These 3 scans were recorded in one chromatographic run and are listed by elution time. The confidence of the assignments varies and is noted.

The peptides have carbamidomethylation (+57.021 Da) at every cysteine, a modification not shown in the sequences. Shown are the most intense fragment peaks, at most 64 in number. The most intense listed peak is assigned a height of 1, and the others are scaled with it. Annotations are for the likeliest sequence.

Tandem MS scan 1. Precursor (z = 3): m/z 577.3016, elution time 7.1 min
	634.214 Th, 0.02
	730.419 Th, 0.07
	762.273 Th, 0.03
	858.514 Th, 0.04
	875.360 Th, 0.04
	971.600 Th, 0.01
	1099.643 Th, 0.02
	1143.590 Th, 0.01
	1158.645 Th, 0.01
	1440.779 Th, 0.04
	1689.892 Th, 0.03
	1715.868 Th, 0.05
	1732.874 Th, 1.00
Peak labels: none made
Top candidate: unassigned

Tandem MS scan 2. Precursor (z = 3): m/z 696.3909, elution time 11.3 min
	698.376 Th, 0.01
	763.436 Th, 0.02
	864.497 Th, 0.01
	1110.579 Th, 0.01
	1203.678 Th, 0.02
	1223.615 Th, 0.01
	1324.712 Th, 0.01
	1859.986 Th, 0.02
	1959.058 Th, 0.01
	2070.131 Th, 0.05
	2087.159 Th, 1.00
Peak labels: none made
Top candidate: unassigned

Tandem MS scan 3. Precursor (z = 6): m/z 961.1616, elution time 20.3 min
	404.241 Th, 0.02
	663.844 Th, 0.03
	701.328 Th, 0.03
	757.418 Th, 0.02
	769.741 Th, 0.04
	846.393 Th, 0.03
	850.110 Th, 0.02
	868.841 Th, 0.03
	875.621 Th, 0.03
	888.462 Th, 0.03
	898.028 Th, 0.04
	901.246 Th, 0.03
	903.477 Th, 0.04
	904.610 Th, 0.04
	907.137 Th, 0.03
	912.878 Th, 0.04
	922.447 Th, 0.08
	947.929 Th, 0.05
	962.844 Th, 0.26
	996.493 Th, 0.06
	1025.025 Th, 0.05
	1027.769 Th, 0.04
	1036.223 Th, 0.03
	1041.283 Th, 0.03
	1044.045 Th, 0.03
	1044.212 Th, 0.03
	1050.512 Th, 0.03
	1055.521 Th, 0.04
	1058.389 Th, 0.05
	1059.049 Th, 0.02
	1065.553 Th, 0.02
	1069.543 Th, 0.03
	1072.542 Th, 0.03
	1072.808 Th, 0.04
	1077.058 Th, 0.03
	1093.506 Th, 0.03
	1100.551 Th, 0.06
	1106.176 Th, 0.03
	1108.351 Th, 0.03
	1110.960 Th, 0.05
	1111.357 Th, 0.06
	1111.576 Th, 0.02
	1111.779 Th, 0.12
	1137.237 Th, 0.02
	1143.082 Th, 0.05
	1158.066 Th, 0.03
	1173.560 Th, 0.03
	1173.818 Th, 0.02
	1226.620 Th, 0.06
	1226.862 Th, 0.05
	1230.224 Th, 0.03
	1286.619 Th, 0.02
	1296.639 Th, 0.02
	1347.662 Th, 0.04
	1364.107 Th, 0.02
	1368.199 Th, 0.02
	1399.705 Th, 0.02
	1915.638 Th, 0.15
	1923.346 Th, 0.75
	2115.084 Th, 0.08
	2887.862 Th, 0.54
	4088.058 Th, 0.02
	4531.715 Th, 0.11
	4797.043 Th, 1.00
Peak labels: none made
Top candidate: none found

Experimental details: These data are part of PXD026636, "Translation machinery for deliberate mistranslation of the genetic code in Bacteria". The sample was obtained from Escherichia coli. Enzymatic digestion was performed using trypsin. The mass spectrometer was timsTOF Pro.